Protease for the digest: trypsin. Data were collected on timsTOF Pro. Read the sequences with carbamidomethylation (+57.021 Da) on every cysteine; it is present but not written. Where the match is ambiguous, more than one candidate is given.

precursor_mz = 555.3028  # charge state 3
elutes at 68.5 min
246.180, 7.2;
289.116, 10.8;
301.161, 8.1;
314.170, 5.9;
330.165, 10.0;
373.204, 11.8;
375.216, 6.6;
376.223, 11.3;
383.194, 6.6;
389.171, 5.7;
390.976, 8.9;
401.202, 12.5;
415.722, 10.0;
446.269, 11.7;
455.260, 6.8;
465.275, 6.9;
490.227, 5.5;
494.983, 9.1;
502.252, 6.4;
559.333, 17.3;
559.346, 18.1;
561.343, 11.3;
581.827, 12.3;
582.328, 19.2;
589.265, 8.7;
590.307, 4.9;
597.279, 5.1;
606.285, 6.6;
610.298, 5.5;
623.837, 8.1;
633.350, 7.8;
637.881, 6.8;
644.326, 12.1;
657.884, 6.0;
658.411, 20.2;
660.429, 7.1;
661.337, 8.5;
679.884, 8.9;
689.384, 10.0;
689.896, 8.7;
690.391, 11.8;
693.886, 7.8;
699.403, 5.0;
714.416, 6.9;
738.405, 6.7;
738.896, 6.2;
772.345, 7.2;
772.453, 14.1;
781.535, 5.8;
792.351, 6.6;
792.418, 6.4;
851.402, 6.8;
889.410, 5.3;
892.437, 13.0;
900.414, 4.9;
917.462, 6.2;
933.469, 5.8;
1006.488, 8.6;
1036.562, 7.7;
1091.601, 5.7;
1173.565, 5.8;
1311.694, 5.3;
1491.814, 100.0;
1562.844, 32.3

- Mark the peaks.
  [(246.180, "y2"), (375.216, "y3"), (446.269, "y4"), (559.346, "y5"), (658.411, "y6"), (772.453, "y7"), (581.827, "y10++"), (1491.814, "y13"), (1562.844, "y14"), (401.202, "b4"), (502.252, "b5"), (892.437, "b8"), (1006.488, "b9"), (623.837, "y11-NH3++"), (679.884, "y12-H2O++"), (383.194, "b4-H2O"), (314.170, "IAE internal"), (330.165, "DIT internal")]

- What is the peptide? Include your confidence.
  TADITKDFNVIAEVK
How sure: 99%

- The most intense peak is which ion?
  The ion observed at m/z 1491.814 is y13. It represents the last 13 residues (DITKDFNVIAEVK), charge 1+.

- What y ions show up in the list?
  y2, y3, y4, y5, y6, y7, y10, y13 and y14.

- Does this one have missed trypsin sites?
  1 skipped, after K6.